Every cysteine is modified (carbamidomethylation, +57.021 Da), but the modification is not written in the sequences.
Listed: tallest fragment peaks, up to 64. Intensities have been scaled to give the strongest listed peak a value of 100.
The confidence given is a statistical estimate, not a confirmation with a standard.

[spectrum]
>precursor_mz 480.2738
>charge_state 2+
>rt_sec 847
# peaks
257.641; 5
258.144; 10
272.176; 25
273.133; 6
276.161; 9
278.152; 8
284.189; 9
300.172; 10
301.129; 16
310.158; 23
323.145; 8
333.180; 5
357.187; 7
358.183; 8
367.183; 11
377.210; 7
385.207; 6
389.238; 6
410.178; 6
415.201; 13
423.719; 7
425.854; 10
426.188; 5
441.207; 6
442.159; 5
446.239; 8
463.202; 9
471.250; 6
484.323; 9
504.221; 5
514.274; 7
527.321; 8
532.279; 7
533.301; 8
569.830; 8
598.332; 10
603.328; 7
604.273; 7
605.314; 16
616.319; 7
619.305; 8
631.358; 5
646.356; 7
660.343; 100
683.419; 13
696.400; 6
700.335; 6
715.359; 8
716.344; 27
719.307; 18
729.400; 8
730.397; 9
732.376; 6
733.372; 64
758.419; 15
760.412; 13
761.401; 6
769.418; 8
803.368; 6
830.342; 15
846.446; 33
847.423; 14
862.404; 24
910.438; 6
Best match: LLQSELEK (confidence 98%)
Elemental formula: C42H74N10O15
Calculated mass: 958.5335 Da
Precursor error: -0.5 ppm
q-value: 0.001
Order not shown by the fragments: S4-E5, L6-K8
Fragment annotation: y2-H2O = 258.144, y6-H2O^2+ = 358.183, y6^2+ = 367.183, y3 = 389.238, y5 = 605.314, y6-H2O = 715.359, y6-NH3 = 716.344, y6 = 733.372, y7 = 846.446

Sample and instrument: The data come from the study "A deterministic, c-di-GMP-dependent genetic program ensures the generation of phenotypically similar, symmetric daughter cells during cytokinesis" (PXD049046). The sample originates from Myxococcus xanthus. Cells with biotin 100 µM and cephalexin 35 µg/ml for 4 h; RIPA lysis, streptavidin bead enrichment, on-bead trypsin digest, C18 desalting; nanoLC C18 40 min gradient, Orbitrap Exploris 480, data-dependent acquisition. Conditions of this sample: material: cells; treatment: biotin 100 µM and cephalexin 35 µg/ml; time: 4 h; medium: 1% CTT liquid medium; extract: streptavidin enrichment of biotinylated proteins, on-bead tryptic digest. enzyme=trypsin. Spectra from Orbitrap Exploris 480, fragmentation method HCD.